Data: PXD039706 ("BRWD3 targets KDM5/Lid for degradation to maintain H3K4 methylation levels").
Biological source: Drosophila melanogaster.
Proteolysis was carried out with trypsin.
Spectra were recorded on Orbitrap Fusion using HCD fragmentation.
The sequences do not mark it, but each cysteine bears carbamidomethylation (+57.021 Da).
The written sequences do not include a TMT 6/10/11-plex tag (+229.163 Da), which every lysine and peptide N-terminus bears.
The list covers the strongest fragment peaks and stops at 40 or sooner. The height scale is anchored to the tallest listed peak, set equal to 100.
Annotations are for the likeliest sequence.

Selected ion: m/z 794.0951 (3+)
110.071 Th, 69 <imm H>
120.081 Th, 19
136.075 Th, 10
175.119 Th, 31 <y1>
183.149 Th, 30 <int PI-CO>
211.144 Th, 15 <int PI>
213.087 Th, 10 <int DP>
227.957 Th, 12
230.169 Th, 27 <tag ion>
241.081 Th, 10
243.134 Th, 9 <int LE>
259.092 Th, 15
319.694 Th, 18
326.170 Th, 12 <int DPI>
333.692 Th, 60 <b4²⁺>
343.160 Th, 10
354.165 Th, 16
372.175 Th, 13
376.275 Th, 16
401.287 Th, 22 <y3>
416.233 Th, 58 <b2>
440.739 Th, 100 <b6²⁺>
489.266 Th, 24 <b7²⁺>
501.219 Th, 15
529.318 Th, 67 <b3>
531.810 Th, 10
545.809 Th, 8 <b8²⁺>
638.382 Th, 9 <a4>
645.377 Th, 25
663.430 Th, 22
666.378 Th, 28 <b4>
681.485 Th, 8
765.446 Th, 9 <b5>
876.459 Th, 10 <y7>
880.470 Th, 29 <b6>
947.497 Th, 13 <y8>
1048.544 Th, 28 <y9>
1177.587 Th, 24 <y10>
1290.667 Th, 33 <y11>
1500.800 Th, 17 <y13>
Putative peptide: ADIHVDPILETACTVDLLR
Posterior probability: 0.99
Calculated mass: 2379.2671 Da
Error: -1.5 ppm
Protein: Golgi complex-localized glycoprotein 1, isoform B (Glg1, M9PIG4)
Location: 986-1004
Measured neutral mass: 2379.263 Da
Residues the ladder does not order: A1-D2, C13-D16